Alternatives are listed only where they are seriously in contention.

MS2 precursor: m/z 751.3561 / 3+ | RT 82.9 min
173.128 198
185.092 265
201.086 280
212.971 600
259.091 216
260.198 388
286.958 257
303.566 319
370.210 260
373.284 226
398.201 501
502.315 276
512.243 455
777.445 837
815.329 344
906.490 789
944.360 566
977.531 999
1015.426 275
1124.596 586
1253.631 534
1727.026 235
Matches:
1. [Acetyl]-AAPSGGVNC[Propionamide]EEFAEFQELLK	0.90
Modifications: acetylation on the N-terminus and propionamide on C9
Precursor mass error: -0.1 ppm
Matched intensity: 68%
Species: Bos taurus
Measured neutral mass: 2251.046 Da
Order taken from the database: A1-A2, P3-E10, F15-Q16, L19-K20
Marked peaks:
173.128 198 unknown
185.092 265 b2
201.086 280 int AE
212.971 600 unknown
259.091 216 int EE
260.198 388 y2
286.958 257 unknown
303.566 319 unknown
370.210 260 unknown
373.284 226 y3
398.201 501 int PSGGV
502.315 276 y4
512.243 455 int PSGGVN
777.445 837 y6
815.329 344 unknown
906.490 789 y7
944.360 566 unknown
977.531 999 y8
1015.426 275 unknown
1124.596 586 y9
1253.631 534 y10
1727.026 235 unknown

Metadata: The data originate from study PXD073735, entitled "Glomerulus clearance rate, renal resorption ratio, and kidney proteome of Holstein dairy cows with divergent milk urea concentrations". Origin (species): Bos taurus. Conditions of this sample: strain: German Holstein; material: kidney cortex and medulla; medium: total mixed ration, 15% crude protein. Proteolysis was carried out with trypsin. Mass spectrometer used: Q Exactive HF.